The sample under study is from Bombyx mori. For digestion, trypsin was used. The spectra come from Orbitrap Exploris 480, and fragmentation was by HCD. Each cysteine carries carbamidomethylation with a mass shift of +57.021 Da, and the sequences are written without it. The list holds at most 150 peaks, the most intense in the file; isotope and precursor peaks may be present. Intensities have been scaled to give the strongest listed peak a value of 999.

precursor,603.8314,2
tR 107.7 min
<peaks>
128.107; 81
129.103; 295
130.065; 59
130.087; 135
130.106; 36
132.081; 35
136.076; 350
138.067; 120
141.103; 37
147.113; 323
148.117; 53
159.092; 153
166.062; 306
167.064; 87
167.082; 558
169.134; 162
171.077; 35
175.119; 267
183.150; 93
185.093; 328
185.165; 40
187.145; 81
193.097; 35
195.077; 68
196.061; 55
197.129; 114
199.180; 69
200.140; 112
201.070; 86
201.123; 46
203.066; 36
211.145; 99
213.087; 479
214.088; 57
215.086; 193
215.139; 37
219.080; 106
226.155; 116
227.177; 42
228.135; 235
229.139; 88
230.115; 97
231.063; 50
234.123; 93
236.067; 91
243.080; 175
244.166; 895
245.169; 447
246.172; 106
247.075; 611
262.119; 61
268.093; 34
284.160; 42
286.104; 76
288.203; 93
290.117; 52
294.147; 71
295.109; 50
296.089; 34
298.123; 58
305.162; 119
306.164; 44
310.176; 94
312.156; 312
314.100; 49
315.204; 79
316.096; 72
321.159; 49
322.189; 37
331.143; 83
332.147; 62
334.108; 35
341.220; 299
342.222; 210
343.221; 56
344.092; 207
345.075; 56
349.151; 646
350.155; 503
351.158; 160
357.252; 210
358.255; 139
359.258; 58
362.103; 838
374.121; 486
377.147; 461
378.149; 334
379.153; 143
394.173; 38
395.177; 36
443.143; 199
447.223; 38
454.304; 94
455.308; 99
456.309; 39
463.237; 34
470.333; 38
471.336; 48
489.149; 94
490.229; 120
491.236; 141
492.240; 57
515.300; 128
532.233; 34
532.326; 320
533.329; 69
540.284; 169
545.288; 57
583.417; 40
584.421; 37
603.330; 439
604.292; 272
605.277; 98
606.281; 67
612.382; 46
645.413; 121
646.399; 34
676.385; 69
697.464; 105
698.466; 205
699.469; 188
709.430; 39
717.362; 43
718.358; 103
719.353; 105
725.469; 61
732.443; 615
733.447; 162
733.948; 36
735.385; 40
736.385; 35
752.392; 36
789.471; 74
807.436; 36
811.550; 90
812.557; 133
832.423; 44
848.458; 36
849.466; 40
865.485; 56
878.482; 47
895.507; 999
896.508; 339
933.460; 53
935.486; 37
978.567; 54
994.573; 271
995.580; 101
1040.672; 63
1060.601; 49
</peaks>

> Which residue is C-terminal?
Arginine (R).

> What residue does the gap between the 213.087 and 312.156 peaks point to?
Subtraction gives 99.069, which matches the residue mass of valine (V) (99.068).

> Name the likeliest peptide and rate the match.
1. DPVYSLPIFR, confident

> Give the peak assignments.
imm Y (136.076) | y1 (175.119) | a2 (185.093) | b2-H2O (195.077) | b2 (213.087) | a3 (284.160) | b3-H2O (294.147) | y2-NH3 (305.162) | y2-NH3 iso1 (306.164) | b3 (312.156) | y2 (322.189) | internal PVYS (447.223) | y4-NH3 (515.300) | y4 (532.326) | y4 iso1 (533.329) | y5 (645.413) | y6 (732.443) | y6 iso1 (733.447) | y7-NH3 (878.482) | y7 (895.507) | y7 iso1 (896.508) | y8 (994.573) | y8 iso1 (995.580)

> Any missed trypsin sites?
Zero missed sites.

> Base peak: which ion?
m/z 895.507 represents y7, namely the last 7 residues (YSLPIFR), charge 1+.